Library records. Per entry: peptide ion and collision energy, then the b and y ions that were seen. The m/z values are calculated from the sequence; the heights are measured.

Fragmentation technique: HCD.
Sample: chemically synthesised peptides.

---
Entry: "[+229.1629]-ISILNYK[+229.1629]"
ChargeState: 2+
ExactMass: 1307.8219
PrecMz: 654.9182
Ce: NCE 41
mz_values: [343.254,376.276,430.286,539.339,543.370,653.382,656.454,766.466,770.497,879.550,933.561,966.582]
intensity_values: [7998,8501,10000,4399,5098,5000,3799,3899,3101,1200,1200,3000]
annotation: ["b1","y1","b2","y2","b3","y3","b4","y4","b5","y5","b6","y6"]

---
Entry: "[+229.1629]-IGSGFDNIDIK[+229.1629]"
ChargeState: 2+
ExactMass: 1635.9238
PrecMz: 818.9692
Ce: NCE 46
mz_values: [343.254,376.276,400.276,487.308,489.360,544.329,604.387,691.398,717.471,806.425,831.514,920.468,1033.552,1148.578]
intensity_values: [7002,10000,4199,3601,9800,3501,2100,1500,700,6602,500,3301,300,1300]
annotation: ["b1","y1","b2","b3","y2","b4","y3","b5","y4","b6","y5","b7","b8","b9"]

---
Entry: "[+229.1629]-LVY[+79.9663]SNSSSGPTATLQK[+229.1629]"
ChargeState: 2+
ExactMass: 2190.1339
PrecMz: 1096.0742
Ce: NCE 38
mz_values: [343.254,376.276,442.323,504.334,617.418,685.352,718.466,772.384,789.503,886.427,890.551,973.459,987.604,1044.625,1131.657,1204.545,1218.689,1305.721,1506.796]
intensity_values: [10000,7998,7900,5000,3201,2600,3101,1000,1700,2300,400,600,2300,2600,1600,700,1300,1100,900]
annotation: ["b1","y1","b2","y2","y3","b3","y4","b4","y5","b5","y6","b6","y7","y8","y9","b9","y10","y11","y13"]

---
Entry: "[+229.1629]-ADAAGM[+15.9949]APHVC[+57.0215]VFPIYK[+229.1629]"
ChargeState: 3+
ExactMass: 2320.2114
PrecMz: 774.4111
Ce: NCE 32
mz_values: [301.207,376.276,416.234,487.271,534.261,539.339,558.308,583.795,615.330,652.423,663.810,696.389,713.344,744.915,749.476,762.365,786.879,833.402,835.405,896.544,930.455,995.613,1067.514,1155.643,1254.712,1391.771,1488.823]
intensity_values: [500,3201,1700,900,3999,4800,1000,1000,3501,1000,1700,100,600,300,10000,2200,300,3501,300,3601,100,900,100,1801,700,300,100]
annotation: ["b1","y1","b2","b3","b9++","y2","b4","b10++","b5","y3","b11++","y9++","b12++","y10++","y4","b6","b13++","b7","b14++","y5","b8","y6","b9","y7","y8","y9","y10"]

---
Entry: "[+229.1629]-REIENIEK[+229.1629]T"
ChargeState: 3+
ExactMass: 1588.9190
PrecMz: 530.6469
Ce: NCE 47
mz_values: [120.066,193.639,258.161,379.224,386.271,436.245,477.323,515.314,557.309,606.366,628.398,719.450,757.441,833.493,871.484,984.568,1113.610]
intensity_values: [1600,3101,4800,4500,4900,8101,8901,2700,3301,7598,2000,1500,5098,1200,10000,1200,2900]
annotation: ["y1","b1++","b2++","b4++","b1","b5++","y2","b2","b7++","y3","b3","y4","b4","y5","b5","b6","b7"]

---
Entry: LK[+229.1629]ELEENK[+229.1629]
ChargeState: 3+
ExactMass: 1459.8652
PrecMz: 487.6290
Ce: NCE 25
mz_values: [236.178,245.663,300.700,310.184,357.242,374.706,376.276,421.763,431.248,471.349,486.284,490.319,543.306,600.392,619.361,674.398,713.476,748.404,842.518,861.488,971.561]
intensity_values: [700,600,2300,700,1801,600,5498,2000,900,3799,1300,7002,400,10000,8101,500,2700,7300,2000,400,200]
annotation: ["b2++","y2++","b3++","y3++","b4++","y4++","y1","b5++","y5++","b2","b6++","y2","b7++","b3","y3","y7++","b4","y4","b5","y5","b6"]

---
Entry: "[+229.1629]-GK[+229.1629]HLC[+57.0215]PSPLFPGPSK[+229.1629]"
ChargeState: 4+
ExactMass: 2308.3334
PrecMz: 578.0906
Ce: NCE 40
mz_values: [280.684,287.192,309.195,322.728,352.213,357.721,376.276,391.258,413.574,431.255,445.925,447.800,463.308,527.815,560.361,576.342,617.382,619.858,644.450,645.362,668.384,714.435,724.926,781.508,798.460,861.503,894.593,1054.623,1238.708]
intensity_values: [5801,200,900,200,1700,4099,4399,3201,700,600,400,3899,6099,10000,6001,700,9600,6899,500,400,1300,6099,3501,1100,400,300,900,900,200]
annotation: ["y3++","b1","y4++","b2++","b5+++","y5++","y1","b3++","b7+++","y6++","b8+++","b4++","y2","b5++","y3","b6++","y4","b7++","b2","b14+++","b8++","y5","b9++","b3","b10++","y6","b4","b5","b7"]

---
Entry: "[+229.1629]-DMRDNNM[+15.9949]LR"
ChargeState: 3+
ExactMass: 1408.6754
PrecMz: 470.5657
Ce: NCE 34
mz_values: [175.119,288.203,316.673,345.197,374.186,431.208,476.238,488.229,533.250,549.281,561.747,618.289,663.324,778.351]
intensity_values: [2394,845,563,10000,1409,423,704,2253,6196,282,1409,563,282,141]
annotation: ["y1","y2","b3++","b1","b4++","b5++","b2","b6++","y8++","y4","b7++","b8++","y5","y6"]

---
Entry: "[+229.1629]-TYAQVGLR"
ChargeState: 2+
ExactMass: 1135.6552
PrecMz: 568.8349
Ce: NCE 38
mz_values: [175.119,288.203,331.218,345.224,444.293,494.281,565.318,572.352,643.389,693.377,792.445,806.452,849.467,962.551]
intensity_values: [10000,400,2500,1000,1200,2400,4800,1700,2300,9399,3101,4600,5898,2000]
annotation: ["y1","y2","b1","y3","y4","b2","b3","y5","y6","b4","b5","y7","b6","b7"]

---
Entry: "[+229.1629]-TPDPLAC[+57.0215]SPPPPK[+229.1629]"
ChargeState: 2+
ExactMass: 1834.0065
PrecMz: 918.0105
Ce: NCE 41
mz_values: [331.218,376.276,473.328,543.298,570.381,640.350,667.434,753.434,764.487,824.472,851.519,984.502,1011.549,1071.534,1082.587,1292.723]
intensity_values: [3799,3601,3201,10000,8198,1801,6699,2000,3999,1801,500,900,200,1300,200,300]
annotation: ["b1","y1","y2","b3","y3","b4","y4","b5","y5","b6","y6","b7","y7","b8","y8","y10"]

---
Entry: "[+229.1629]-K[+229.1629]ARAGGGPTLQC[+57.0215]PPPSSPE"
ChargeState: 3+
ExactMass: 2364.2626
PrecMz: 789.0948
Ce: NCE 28
mz_values: [148.060,245.113,332.145,516.230,528.838,613.283,627.888,684.430,710.336,748.459,828.474,870.366,877.001,925.527,1017.570,1061.086]
intensity_values: [100,8301,1600,500,100,1700,400,900,4800,3101,10000,400,900,200,1100,2200]
annotation: ["y1","y2","y3","y5","b7++","y6","b9++","b10++","y7","b11++","b12++","y8","b13++","b14++","b16++","b17++"]

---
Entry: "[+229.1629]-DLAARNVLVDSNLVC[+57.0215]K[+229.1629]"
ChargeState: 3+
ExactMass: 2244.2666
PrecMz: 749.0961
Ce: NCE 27
mz_values: [536.306,635.375,648.877,748.459,805.957]
intensity_values: [3999,2000,10000,2000,2000]
annotation: ["y2","y3","b10++","y4","b13++"]

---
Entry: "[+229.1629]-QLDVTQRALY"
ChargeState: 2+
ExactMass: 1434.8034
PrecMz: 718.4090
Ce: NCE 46
mz_values: [182.081,295.165,358.229,471.313,535.811,586.340,650.362,685.408,751.410,786.456,850.478,914.514,965.505,1078.589]
intensity_values: [400,200,3999,1500,300,10000,300,2200,300,800,1200,400,200,200]
annotation: ["y1","y2","b1","b2","b7++","b3","y5","b4","y6","b5","y7","b6","y8","y9"]

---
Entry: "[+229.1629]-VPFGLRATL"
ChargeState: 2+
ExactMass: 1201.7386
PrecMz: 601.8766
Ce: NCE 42
mz_values: [132.102,233.150,315.700,329.239,426.291,437.761,450.287,460.288,485.805,536.329,573.360,630.381,743.465,777.462,874.515]
intensity_values: [400,800,200,10000,300,200,1400,500,200,300,1300,3999,1000,900,8599]
annotation: ["y1","y2","y6++","b1","b2","y8++","b6++","y4","b7++","b8++","b3","b4","b5","y7","y8"]